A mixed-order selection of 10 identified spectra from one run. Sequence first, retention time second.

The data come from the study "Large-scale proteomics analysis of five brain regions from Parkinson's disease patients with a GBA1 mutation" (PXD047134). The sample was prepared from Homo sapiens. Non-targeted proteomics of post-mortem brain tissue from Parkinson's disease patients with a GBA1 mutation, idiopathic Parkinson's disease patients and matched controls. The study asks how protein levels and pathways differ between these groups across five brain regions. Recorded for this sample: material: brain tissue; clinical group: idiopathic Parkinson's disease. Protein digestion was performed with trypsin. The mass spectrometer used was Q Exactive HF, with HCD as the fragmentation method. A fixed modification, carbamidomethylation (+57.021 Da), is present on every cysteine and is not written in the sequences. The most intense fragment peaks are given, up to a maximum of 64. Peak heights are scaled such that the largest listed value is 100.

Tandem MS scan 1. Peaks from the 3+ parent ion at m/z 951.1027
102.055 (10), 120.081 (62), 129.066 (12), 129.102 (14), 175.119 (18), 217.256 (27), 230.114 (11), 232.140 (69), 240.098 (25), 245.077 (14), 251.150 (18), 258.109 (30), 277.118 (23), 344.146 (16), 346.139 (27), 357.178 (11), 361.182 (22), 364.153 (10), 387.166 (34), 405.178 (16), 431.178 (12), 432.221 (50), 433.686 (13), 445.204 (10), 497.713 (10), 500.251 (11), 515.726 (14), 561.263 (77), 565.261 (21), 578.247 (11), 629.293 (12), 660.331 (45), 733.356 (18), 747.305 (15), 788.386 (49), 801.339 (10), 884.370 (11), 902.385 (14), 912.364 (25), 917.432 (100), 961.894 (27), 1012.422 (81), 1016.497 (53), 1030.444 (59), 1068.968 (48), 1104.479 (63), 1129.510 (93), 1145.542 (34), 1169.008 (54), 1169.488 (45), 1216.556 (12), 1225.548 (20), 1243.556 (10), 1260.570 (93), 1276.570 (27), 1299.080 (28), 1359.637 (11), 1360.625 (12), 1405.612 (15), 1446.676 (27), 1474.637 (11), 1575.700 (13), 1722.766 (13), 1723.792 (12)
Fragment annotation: y(1) (175.119); y(2) (232.140); y(3) (361.182); y(4) (432.221); y(5) (561.263); y(6) (660.331); y(7) (788.386); y(8) (917.432); y(9) (1016.497); y(10) (1145.542); y(11) (1260.570); y(12) (1359.637); y(13) (1446.676); y(14) (1575.700); y(15) (1722.766); b(2) (251.150); b(8) (801.339); b(9) (902.385); b(10) (1030.444); b(10)^2 (515.726); b(11) (1129.510); b(11)^2 (565.261); b(12) (1276.570); b(13) (1405.612); b(9)-H2O (884.370); b(10)-H2O (1012.422); b(14)-H2O (1474.637); int(TQ) (230.114); int(EQ-H2O) (240.098); int(DE) (245.077); int(EQ) (258.109); int(FE) (277.118); int(VDE) (344.146); int(FES-H2O) (346.139); int(VEQ) (357.178); int(FES) (364.153); int(ESVD) (431.178); imm(E) (102.055); imm(F) (120.081)
Top candidate: LHSDSSSSTQVFESVDEVEQVEAEGR [99%]
RT (min): 130.6

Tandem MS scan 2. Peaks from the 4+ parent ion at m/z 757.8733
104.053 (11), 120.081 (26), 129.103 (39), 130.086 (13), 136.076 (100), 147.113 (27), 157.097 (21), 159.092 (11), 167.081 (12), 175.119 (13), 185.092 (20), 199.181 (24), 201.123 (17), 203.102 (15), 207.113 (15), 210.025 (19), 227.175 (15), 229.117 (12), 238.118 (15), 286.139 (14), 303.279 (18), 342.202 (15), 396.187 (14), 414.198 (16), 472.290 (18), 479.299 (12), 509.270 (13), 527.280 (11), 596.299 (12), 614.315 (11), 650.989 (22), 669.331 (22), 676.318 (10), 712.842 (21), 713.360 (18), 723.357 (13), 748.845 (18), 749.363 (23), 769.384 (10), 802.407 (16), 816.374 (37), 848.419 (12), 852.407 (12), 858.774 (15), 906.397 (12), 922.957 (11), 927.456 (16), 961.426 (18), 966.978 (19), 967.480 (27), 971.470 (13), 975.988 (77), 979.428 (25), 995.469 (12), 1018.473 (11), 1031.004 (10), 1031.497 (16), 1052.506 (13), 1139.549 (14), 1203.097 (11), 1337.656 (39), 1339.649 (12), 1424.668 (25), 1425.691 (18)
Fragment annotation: y(1) (147.113); y(4) (479.299); y(6) (723.357); y(7) (852.407); y(9) (1052.506); y(10) (1139.549); y(11)^3 (414.198); y(12) (1337.656); y(12)^2 (669.331); y(13) (1424.668); y(13)^2 (712.842); y(14)^2 (769.384); y(16)^2 (848.419); y(18)^2 (927.456); y(19)^2 (975.988); y(19)^3 (650.989); b(8) (816.374); b(9) (979.428); b(26)^2 (1339.649); y(1)-H2O (129.103); y(1)-NH3 (130.086); y(19)-H2O^2 (966.978); y(19)-NH3^2 (967.480); b(9)-H2O (961.426); a(2) (203.102); int(PS-CO) (157.097); int(PS-H2O) (167.081); int(PS) (185.092); int(IS) (201.123); int(LD) (229.117); int(GLD) (286.139); int(PSAGTI) (527.280); imm(F) (120.081); imm(Y) (136.076)
Top candidate: TEATQGLDYVPSAGTISPTSSLEEDKGFK [99%]
RT (min): 131.4

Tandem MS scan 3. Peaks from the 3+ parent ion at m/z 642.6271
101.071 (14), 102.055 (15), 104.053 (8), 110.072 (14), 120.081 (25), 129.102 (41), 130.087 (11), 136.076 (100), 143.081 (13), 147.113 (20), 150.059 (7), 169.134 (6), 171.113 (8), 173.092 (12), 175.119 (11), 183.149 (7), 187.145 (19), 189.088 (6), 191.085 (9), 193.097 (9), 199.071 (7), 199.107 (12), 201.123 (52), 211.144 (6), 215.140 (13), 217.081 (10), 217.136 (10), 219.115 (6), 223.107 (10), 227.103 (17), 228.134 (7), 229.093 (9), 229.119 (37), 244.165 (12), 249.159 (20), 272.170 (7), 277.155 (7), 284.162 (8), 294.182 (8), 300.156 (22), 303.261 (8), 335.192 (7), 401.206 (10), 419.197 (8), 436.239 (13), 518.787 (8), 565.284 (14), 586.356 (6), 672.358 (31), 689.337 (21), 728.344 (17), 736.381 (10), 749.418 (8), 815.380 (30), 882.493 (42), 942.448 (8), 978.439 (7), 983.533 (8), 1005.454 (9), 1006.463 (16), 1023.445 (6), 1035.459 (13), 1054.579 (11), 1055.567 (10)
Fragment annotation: y(1) (147.113); y(3) (335.192); y(4) (436.239); y(5) (565.284); y(6) (728.344); y(7) (815.380); y(8) (978.439); y(9) (1035.459); b(2) (215.140); y(1)-H2O (129.102); y(1)-NH3 (130.087); b(3)-H2O (284.162); a(2) (187.145); imm(E) (102.055); imm(F) (120.081); imm(Y) (136.076)
Top candidate: ITSFPESEGYSYETSTK [99%]
Probably co-isolated: DIATPIPAEEVK, 2+, precursor 641.85. Ions: b(2) (229.119); b(3) (300.156); y(6) (672.358); y(8) (882.493); y(9) (983.533); y(10) (1054.579)
RT (min): 94.8

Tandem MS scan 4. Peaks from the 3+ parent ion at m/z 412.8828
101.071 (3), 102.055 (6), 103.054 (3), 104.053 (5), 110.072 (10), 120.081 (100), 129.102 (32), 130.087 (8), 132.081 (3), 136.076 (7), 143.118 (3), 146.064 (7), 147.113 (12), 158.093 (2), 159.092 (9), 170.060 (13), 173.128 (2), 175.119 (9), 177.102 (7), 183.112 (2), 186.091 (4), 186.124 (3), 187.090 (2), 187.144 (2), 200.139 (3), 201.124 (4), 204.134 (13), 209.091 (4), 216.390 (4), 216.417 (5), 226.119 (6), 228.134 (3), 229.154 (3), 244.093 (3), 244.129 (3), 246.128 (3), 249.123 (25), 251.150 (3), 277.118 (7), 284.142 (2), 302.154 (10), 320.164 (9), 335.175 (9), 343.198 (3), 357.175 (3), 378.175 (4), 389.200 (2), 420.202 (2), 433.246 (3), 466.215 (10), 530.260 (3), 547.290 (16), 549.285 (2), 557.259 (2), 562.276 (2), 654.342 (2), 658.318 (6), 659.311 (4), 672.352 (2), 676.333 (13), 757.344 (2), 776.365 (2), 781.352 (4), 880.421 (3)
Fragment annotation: y(1) (147.113); y(2) (204.134); y(3) (335.175); y(4) (466.215); y(7) (781.352); y(8) (880.421); y(10)^2 (562.276); b(6) (672.352); y(1)-H2O (129.102); y(1)-NH3 (130.087); y(2)-H2O (186.124); b(6)-H2O (654.342); a(2) (201.124); imm(M) (104.053)
Top candidate: IDKVDTVMMGK [99%]
RT (min): 67.9

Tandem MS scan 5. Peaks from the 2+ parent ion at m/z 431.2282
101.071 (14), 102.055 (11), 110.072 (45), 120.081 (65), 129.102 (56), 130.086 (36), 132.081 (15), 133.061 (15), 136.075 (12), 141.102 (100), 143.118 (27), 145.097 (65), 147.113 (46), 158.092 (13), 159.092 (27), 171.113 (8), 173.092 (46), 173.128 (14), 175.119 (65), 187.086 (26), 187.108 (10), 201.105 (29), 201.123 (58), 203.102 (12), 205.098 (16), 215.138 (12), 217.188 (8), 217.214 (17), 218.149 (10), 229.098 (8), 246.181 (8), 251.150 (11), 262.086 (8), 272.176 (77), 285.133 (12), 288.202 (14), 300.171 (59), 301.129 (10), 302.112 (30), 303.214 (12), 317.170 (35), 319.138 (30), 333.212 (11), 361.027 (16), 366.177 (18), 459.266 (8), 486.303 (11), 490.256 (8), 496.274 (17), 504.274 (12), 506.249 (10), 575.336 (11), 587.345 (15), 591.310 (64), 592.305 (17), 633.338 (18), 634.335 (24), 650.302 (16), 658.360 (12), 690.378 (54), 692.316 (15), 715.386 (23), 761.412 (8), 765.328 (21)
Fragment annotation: y(1) (147.113); y(2) (246.181); y(3) (333.212); y(4) (496.274); y(5) (633.338); y(5)^2 (317.170); b(3) (366.177); y(1)-H2O (129.102); y(1)-NH3 (130.086); a(2) (201.123); imm(H) (110.072); imm(Y) (136.075)
Top candidate: DIHYSVK [99%]
RT (min): 37.5

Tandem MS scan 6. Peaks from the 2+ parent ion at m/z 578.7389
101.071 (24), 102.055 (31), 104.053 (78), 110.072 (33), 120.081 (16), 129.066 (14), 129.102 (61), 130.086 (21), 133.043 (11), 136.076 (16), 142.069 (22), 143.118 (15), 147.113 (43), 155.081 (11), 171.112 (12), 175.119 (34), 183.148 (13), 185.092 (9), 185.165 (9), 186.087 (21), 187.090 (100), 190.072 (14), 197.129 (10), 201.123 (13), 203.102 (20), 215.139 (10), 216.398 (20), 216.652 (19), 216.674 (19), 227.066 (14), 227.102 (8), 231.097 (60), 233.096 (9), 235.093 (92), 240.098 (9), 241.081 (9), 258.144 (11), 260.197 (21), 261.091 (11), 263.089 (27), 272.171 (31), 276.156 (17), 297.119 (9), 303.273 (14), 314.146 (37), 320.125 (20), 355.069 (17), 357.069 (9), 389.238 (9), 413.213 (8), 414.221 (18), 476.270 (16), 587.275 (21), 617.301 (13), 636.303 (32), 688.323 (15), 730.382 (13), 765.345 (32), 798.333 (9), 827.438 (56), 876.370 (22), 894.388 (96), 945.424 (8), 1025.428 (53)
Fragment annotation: y(1) (147.113); y(2) (276.156); y(3) (389.238); y(4) (476.270); y(5) (636.303); y(6) (765.345); y(7) (894.388); y(8) (1025.428); b(2) (263.089); y(1)-H2O (129.102); y(1)-NH3 (130.086); y(2)-H2O (258.144); y(7)-H2O (876.370); a(2) (235.093); imm(E) (102.055); imm(M) (104.053); imm(C(cam)) (133.043)
Top candidate: MMEECSLEK [99%]
RT (min): 52.9

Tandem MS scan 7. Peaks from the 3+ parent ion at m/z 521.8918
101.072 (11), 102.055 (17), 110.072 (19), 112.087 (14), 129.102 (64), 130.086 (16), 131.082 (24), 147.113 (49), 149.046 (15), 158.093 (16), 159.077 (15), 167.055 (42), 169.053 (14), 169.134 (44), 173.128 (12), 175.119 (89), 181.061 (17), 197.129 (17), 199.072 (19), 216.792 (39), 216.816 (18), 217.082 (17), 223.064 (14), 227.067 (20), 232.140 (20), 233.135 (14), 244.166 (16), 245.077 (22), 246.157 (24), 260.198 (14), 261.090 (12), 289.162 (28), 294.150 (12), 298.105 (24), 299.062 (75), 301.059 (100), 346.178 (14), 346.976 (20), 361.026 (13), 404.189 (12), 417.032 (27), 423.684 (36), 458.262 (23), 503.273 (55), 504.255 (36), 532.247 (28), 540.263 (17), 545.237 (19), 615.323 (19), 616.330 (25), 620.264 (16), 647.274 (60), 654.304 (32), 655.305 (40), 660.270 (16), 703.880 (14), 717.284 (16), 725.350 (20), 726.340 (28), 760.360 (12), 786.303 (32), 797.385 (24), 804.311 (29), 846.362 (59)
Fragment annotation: y(1) (175.119); y(2) (289.162); y(3) (404.189); y(4) (532.247); y(5) (647.274); y(6) (760.360); b(5) (545.237); b(7) (717.284); b(8) (804.311); y(1)-NH3 (158.093); b(8)-H2O (786.303); imm(Q) (101.072); imm(E) (102.055); imm(R-NH3) (112.087)
Top candidate: RSDGEDGSLDQDNR [99%]
RT (min): 21.0

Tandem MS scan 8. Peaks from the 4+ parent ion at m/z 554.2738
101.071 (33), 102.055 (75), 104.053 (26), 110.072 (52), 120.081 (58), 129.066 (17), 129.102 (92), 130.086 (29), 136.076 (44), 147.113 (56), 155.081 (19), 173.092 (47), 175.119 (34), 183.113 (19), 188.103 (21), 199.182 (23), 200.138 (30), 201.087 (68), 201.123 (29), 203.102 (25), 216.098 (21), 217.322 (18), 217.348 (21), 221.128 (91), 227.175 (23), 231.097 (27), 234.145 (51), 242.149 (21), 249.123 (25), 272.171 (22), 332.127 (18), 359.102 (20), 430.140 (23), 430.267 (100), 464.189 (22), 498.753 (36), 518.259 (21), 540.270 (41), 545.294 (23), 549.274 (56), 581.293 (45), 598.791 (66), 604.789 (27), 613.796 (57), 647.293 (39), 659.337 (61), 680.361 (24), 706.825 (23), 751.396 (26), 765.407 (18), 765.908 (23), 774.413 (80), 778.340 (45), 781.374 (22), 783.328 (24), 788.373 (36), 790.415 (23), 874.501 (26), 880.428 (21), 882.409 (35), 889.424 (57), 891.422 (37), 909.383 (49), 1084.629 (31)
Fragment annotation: y(1) (147.113); y(2) (234.145); y(4) (430.267); y(5) (545.294); y(6) (659.337); y(7) (788.373); y(8) (889.424); b(2) (200.138); b(9)^2 (498.753); b(10)^2 (549.274); b(11)^2 (613.796); y(1)-H2O (129.102); y(1)-NH3 (130.086); b(2)-NH3 (183.113); b(10)-H2O^2 (540.270); b(11)-H2O^2 (604.789); imm(E) (102.055); imm(M) (104.053); imm(H) (110.072)
Top candidate: KAVSMHEVNTEVTENDPVSK [99%]
RT (min): 73.0

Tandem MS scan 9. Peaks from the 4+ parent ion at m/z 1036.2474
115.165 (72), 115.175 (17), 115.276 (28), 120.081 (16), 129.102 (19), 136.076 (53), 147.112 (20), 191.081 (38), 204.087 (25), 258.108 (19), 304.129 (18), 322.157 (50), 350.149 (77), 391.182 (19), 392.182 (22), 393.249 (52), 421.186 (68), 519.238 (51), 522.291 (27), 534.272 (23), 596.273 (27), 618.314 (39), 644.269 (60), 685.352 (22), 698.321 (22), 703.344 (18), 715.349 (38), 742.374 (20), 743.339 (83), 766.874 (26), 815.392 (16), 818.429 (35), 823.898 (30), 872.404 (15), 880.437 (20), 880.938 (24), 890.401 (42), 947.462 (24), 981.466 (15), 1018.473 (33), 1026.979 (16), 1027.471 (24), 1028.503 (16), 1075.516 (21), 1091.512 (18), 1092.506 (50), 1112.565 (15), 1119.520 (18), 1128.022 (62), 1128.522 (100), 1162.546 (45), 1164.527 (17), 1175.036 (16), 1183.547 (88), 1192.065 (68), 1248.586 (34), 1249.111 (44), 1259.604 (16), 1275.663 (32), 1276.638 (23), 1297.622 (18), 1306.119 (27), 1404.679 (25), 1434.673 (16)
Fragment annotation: y(1) (147.112); y(3) (391.182); y(4) (519.238); y(5) (618.314); y(7) (818.429); y(8) (947.462); y(9) (1075.516); y(18)^2 (1092.506); y(19)^2 (1128.022); y(20)^2 (1192.065); y(21)^2 (1248.586); b(2) (350.149); b(3) (421.186); b(4) (534.272); b(9) (1091.512); b(10) (1162.546); b(12) (1404.679); b(13)^2 (766.874); b(14)^2 (823.898); b(15)^2 (880.437); y(1)-H2O (129.102); y(19)-NH3^2 (1119.520); y(20)-NH3^2 (1183.547); b(14)-NH3^2 (815.392); a(2) (322.157); int(EQ) (258.108); imm(Y) (136.076); b(15)^2 iso1 (880.938); y(19)^2 iso1 (1128.522)
Top candidate: YWALGQKDEALEQNIQALEENHQTQEQESLVQEDK [99%]
RT (min): 149.6

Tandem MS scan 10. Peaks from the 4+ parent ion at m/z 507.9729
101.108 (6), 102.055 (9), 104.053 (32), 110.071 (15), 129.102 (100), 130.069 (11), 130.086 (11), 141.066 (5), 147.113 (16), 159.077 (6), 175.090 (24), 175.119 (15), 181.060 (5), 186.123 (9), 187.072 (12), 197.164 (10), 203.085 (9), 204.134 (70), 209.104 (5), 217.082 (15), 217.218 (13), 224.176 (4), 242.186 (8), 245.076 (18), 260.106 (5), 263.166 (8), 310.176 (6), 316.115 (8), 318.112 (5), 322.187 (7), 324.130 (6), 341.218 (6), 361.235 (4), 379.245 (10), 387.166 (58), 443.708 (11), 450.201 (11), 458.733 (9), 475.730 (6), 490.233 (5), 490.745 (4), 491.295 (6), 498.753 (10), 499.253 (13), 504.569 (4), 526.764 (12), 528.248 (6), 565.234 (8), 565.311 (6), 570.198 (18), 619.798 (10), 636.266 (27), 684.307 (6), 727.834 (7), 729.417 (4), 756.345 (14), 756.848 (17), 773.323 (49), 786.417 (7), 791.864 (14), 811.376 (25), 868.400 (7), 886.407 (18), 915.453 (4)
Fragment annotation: y(1) (175.119); y(4) (491.295); y(7) (786.417); y(8) (915.453); y(9)^2 (526.764); y(11)^2 (619.798); y(13)^2 (727.834); y(14)^2 (756.345); y(14)^3 (504.569); y(15)^2 (791.864); y(15)^3 (528.248); b(2) (203.085); b(3) (318.112); a(2) (175.090); int(ADE) (316.115); int(ADH) (324.130); imm(K) (101.108); imm(E) (102.055); imm(M) (104.053); imm(H) (110.071); y(14)^2 iso1 (756.848)
Top candidate: MADEAGSEADHEGTHSTKR [99%]
Probably co-isolated: KIHADMDGK, 2+, precursor 507.76. Ions: y(1) (147.113); y(2) (204.134); b(2) (242.186); b(3) (379.245); y(4) (450.201); b(5) (565.311); y(6) (636.266); y(7) (773.323); b(7) (811.376); b(8) (868.400); y(8) (886.407)
RT (min): 17.8